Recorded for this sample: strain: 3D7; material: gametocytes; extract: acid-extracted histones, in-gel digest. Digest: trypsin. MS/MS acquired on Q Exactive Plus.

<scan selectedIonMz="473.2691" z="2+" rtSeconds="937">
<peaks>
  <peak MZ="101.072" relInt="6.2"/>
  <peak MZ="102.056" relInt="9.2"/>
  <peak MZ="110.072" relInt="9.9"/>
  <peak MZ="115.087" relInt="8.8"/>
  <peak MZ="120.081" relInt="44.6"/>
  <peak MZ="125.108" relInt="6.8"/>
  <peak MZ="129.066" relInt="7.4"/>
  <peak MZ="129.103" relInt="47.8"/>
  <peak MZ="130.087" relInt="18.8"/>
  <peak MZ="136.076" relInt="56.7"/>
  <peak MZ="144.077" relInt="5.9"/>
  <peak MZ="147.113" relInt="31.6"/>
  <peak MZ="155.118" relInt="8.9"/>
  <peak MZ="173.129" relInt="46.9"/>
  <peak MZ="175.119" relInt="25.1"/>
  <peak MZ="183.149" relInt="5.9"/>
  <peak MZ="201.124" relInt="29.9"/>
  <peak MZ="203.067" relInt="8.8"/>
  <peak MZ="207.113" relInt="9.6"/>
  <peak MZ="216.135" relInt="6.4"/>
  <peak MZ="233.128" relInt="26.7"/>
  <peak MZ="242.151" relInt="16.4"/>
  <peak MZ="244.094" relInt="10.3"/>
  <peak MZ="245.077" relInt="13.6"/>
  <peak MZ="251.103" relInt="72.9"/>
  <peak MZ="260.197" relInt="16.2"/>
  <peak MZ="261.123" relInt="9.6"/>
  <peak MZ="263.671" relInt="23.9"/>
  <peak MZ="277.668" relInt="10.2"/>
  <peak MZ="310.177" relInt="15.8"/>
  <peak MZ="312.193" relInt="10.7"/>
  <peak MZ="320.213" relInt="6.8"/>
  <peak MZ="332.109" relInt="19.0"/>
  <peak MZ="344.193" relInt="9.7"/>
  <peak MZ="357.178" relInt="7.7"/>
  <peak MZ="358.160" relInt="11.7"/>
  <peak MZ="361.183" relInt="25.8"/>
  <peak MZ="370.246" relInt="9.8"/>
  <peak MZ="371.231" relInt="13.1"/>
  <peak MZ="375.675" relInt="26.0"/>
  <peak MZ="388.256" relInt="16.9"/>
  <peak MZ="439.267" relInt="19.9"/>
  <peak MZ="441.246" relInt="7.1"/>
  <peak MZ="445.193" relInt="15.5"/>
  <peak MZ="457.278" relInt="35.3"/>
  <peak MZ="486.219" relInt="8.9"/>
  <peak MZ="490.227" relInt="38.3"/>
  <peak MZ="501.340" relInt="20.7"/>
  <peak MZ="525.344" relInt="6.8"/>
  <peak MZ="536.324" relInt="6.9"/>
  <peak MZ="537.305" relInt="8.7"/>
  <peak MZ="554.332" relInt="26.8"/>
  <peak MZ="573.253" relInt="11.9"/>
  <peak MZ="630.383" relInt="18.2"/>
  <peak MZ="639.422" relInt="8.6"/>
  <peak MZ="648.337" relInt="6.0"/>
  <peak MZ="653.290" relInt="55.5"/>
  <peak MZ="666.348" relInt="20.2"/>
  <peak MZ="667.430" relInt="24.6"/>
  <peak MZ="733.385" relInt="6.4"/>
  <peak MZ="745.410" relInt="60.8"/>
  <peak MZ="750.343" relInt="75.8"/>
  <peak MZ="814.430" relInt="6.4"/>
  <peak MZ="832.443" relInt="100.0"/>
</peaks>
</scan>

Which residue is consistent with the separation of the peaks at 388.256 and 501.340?
Measured gap 113.084 versus residue mass 113.084: a match to leucine or isoleucine (L/I).

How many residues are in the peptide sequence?
The peptide has 8 residues.

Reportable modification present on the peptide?
No modification to report.

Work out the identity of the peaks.
147.113,y(1)+
260.197,y(2)+
388.256,y(3)+
501.340,y(4)+
630.383,y(5)+
745.410,y(6)+
832.443,y(7)+
201.124,b(2)+
445.193,b(4)+
129.103,y(1)-H2O+
130.087,y(1)-NH3+
370.246,y(3)-H2O+
371.231,y(3)-NH3+
814.430,y(7)-H2O+
173.129,a(2)+
332.109,SDE internal
358.160,DEI internal
486.219,DEIQ internal
101.072,Imm-Q
102.056,Imm-E

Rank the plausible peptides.
LSDEIQIK [very strong, 99%]
Apparently also in the isolation window: AGSKIPLPYEGER/3 at m/z 472.92, with b(2)+ 129.066, y(1)+ 175.119, b(4)+ 344.193, y(3)+ 361.183, b(5)+ 457.278, y(4)+ 490.227, b(6)+ 554.332, y(5)+ 653.290, y(6)+ 750.343